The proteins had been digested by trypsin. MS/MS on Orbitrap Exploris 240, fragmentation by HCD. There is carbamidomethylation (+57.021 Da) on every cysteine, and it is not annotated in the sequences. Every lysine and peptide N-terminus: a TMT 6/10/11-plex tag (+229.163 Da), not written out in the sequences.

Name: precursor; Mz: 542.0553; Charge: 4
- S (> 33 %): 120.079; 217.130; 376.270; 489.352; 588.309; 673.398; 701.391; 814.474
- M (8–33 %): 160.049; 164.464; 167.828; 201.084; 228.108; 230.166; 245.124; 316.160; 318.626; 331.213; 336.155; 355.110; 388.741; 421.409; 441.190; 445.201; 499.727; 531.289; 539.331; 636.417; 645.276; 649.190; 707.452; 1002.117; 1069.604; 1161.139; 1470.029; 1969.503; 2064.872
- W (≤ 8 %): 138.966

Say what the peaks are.
y1 +K (376.270); y2 +L (489.352); y3 +F (636.417); y4 +A (707.452); b1 +T (331.213); b3 +AE (531.289); b4 +G (588.309); b5 +L (701.391); b6 +L (814.474); a5 (673.398); AE internal (201.084); PF-CO internal (217.130); PF internal (245.124); PFA internal (316.160); PFAE internal (445.201); PFAEAE internal (645.276); immonium F (120.079); whole tag (230.166)

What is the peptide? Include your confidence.
TAEGLLPFAEAEAFLK (99%)

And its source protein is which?
MAP7 domain-containing protein 1 (Map7d1, A2AJI0), residues 818 to 833.

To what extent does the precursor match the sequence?
Compared with the calculated m/z (542.0619), the error amounts to -12.2 ppm.